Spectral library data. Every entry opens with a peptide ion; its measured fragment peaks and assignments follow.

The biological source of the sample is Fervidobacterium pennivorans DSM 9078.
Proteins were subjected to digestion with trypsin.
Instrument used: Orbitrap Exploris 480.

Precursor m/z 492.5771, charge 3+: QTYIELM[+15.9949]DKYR
787.467; 100,
136.076; 67 (immonium Y),
559.356; 41,
129.102; 31,
200.103; 28,
672.441; 26,
460.289; 23,
315.130; 23,
175.119; 22 (y1),
183.076; 21,
249.160; 17,
898.499; 16,
251.150; 16,
581.304; 16 (y4),
444.732; 16,
664.341; 14 (y5-CH4SO),
476.731; 13 (y7-H2O++),
466.278; 12 (y3),
617.292; 12 (b5-H2O),
215.139; 11,
906.468; 11 (y7-CH4SO),
421.216; 11 (y6++),
140.071; 11,
120.081; 10,
449.261; 10,
542.277; 10 (y8++),
201.123; 10,
485.737; 10 (y7++),
226.561; 9,
777.427; 9 (y6-CH4SO),
386.216; 9,
338.182; 9 (y2),
465.241; 9,
728.338; 8 (y5),
841.423; 8 (y6),
970.467; 8 (y7),
185.092; 8,
147.113; 8,
243.134; 8,
389.215; 8 (y6-CH4SO++)
Confidence in the match: 99%

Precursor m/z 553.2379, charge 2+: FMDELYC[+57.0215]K
120.081; 100 (immonium F),
203.118; 79,
251.121; 47 (a2),
307.143; 38 (y2),
827.358; 35 (y6),
136.075; 27 (immonium Y),
129.102; 26 (y1-H2O),
470.206; 19 (y3),
334.176; 17,
358.160; 15 (DEL internal),
259.108; 15,
249.159; 14 (LY-CO internal),
958.399; 14 (y7),
245.076; 13 (DE internal),
147.113; 12 (y1),
175.119; 10,
207.112; 9,
583.289; 8 (y4),
712.332; 8 (y5),
277.154; 8 (LY internal),
130.086; 8 (y1-NH3),
143.118; 7,
171.113; 7,
158.095; 6,
226.557; 6,
235.108; 6,
324.100; 6 (YC[+57.0215] internal),
277.117; 6,
701.391; 6,
215.138; 5,
659.375; 5,
376.117; 5 (MDE internal),
788.412; 5,
885.470; 5,
422.168; 5,
306.144; 5,
871.497; 5,
181.097; 4,
825.446; 4,
249.123; 4
Confidence in the match: 99%

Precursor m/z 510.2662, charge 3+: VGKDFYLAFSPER
136.076; 100 (immonium Y),
120.081; 44 (immonium F),
265.119; 41,
244.166; 32,
599.304; 22,
129.103; 20 (a2),
635.316; 20 (y5),
706.354; 15 (y6),
488.247; 14 (y4),
584.413; 13,
226.541; 12,
619.383; 11,
293.113; 11,
201.126; 11,
147.113; 10,
155.082; 10,
127.087; 10,
401.218; 10 (y3),
590.870; 10,
165.103; 9,
175.120; 8 (y1),
712.395; 7,
226.156; 7,
308.107; 7,
710.351; 7 (b6),
925.613; 7,
357.251; 7,
697.494; 7,
1083.684; 6,
346.177; 6,
840.519; 6,
341.683; 6,
226.573; 6,
202.087; 5,
485.344; 5,
191.118; 5,
810.585; 5,
199.181; 4,
994.588; 4,
502.252; 4
Confidence in the match: 99%

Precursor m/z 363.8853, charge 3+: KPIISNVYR
129.102; 100,
338.182; 77 (y2),
339.237; 61 (b3),
136.076; 55 (immonium Y),
226.552; 53,
175.118; 49 (y1),
120.080; 31,
321.227; 30 (b3-H2O),
185.164; 29,
452.323; 27 (b4),
517.302; 25,
621.298; 24 (y5-NH3),
437.249; 21 (y3),
147.112; 21,
275.171; 19,
603.292; 18,
534.269; 16 (y4-NH3),
223.107; 16,
551.294; 16 (y4),
197.129; 15,
616.369; 14,
653.392; 14 (b6),
503.280; 12,
187.087; 12,
226.155; 12 (b2),
132.081; 12,
230.129; 12,
199.180; 11,
211.144; 11 (PI internal),
133.043; 11,
638.325; 11 (y5),
183.150; 10 (PI-CO internal),
186.124; 10,
130.086; 10,
129.066; 10,
321.157; 10 (y2-NH3),
159.091; 10,
612.258; 9,
213.159; 9,
404.212; 9
Confidence in the match: 99%